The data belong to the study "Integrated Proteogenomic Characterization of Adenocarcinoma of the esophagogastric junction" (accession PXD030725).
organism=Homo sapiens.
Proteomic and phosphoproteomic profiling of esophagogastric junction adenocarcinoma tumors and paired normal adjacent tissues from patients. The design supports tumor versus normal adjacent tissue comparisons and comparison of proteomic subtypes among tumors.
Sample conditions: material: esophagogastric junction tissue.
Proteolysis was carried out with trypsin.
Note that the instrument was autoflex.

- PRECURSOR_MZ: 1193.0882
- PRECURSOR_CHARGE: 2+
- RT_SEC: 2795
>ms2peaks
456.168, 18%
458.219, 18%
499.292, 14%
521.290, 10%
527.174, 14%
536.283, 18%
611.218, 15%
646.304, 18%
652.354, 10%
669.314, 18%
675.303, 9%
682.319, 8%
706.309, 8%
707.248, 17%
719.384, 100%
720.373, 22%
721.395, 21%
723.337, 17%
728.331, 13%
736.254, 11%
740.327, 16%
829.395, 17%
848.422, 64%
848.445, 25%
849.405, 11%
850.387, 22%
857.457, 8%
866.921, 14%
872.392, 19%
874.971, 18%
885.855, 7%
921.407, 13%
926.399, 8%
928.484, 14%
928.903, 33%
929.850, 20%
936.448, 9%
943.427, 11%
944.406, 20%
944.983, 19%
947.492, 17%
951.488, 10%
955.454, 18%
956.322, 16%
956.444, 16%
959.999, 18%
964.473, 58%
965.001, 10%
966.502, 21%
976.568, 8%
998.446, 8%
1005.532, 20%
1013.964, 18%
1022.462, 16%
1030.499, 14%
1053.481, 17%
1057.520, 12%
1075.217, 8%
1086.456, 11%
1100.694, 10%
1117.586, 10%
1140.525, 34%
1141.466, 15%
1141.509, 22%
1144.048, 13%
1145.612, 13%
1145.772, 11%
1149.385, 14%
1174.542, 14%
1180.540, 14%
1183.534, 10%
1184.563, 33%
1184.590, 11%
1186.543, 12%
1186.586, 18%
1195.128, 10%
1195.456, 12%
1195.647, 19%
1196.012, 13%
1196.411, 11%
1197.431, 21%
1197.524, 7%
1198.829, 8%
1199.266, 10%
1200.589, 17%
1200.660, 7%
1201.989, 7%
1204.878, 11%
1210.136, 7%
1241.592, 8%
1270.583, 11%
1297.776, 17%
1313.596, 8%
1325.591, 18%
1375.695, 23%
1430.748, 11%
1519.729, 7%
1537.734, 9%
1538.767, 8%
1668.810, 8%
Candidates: {"VGVSDPNSQAGQQGLVEPTQFAR": "good, 90%"}
Modified residues: none
Precursor error: -4.3 ppm
Bonds covered: 10 of 22
Protein match: Talin-1 (TLN1, Q9Y490)
Observed mass: 2384.162 Da
Peak annotations:
458.219	b5
521.290	y4
669.314	b7
719.384	y6
848.422	y7
947.492	y8
955.454	b10
964.473	y18 2+
1117.586	y10
1140.525	b12
1184.590	p-NH3 2+
1325.591	b14
1430.748	y13
1519.729	b16-H2O
1537.734	b16